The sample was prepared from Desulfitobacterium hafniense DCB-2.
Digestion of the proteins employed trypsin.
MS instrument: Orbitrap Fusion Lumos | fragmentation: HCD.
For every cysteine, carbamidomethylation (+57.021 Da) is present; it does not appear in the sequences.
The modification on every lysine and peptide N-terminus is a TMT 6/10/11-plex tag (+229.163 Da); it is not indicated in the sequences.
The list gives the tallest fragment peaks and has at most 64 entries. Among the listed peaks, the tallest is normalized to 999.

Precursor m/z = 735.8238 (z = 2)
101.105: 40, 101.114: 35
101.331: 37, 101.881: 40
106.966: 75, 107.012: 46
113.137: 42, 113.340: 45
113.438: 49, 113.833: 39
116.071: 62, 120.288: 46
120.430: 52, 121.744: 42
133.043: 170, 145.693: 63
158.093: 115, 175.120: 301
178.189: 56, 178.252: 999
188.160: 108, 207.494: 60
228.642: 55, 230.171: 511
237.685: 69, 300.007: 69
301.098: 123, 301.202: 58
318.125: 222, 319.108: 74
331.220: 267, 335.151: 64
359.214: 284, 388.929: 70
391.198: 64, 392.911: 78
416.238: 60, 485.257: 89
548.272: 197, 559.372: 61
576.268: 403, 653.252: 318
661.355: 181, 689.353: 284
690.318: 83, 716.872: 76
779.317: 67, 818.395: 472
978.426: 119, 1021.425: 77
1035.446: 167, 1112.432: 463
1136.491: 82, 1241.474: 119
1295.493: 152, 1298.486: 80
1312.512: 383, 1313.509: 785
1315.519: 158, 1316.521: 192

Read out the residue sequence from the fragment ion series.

A neutral mass of 1469.633 Da follows from the precursor at m/z 735.8238 with charge 2+.

In the y series, reading runs from the C-terminus and begins at water plus a proton (19.018):
y1 175.120: +156.102 = R
y2 335.151: +160.031 = C(+57.02)
y 653.252: +318.101 = a gap that this step does not resolve
y 1112.432: +459.180 = a gap that this step does not resolve
Step from the final y ion to the whole peptide (MH+): 358.21 = E with the terminal +229.16

b series (read from the N-terminus; start 1.007, a proton):
b1 359.214: +358.207 = E with the terminal +229.16
b2 416.238: +57.024 = G
b3 576.268: +160.030 = C(+57.02)
b4 689.353: +113.085 = L/I
b5 818.395: +129.042 = E
b6 978.426: +160.031 = C(+57.02)
b7 1035.446: +57.020 = G
b8 1136.491: +101.045 = T
The last b ion falls 316.14 short of MH+ minus water, which corresponds to a gap that fits C(+57.02) + R (order open)

The peptide comes out as EGCLECGTCR, calculated mass 1469.626 Da. The steps do not tell L from I, so the letters chosen there are not shown by the ladders.

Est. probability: 99%
Assignments: 133.043 -> imm(C(cam)) | 158.093 -> y_1-NH3 | 175.120 -> y_1 | 230.171 -> cleaved tag | 301.098 -> int(CGT-H2O) | 318.125 -> y_2-NH3 | 319.108 -> int(CGT) | 331.220 -> a_1 | 335.151 -> y_2 | 359.214 -> b_1 | 416.238 -> b_2 | 548.272 -> a_3 | 576.268 -> b_3 | 653.252 -> y_5 | 661.355 -> a_4 | 689.353 -> b_4 | 818.395 -> b_5 | 978.426 -> b_6 | 1035.446 -> b_7 | 1112.432 -> y_9 | 1136.491 -> b_8